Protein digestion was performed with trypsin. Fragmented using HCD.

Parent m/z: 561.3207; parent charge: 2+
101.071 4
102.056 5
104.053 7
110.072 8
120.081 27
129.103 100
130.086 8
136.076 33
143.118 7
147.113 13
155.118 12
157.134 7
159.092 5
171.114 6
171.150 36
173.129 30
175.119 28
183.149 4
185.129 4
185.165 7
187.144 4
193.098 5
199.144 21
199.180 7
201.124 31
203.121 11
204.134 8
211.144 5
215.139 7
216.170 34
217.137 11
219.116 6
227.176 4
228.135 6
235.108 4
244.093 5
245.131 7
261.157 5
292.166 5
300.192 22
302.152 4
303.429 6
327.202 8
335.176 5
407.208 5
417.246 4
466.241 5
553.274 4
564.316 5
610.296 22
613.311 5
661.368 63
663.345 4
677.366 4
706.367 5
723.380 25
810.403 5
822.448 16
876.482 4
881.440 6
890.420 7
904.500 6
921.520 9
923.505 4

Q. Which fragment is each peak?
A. 136.076 [immonium Y]; 173.129 [a2]; 175.119 [y1]; 201.124 [b2]; 300.192 [b3]; 466.241 [y4]; 553.274 [y5]; 610.296 [y6]; 723.380 [y7]; 822.448 [y8]; 921.520 [y9]

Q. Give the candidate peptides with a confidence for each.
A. SIVVLGSGAYR
Confidence: secure
Other contenders: nothing close

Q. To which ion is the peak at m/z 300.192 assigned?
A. m/z 300.192 is due to b3, that is, the first 3 residues (SIV), charge 1+.

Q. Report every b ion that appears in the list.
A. b2 and b3.

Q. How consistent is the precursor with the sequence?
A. Since the calculated m/z is 561.3193, the error works out to +2.5 ppm.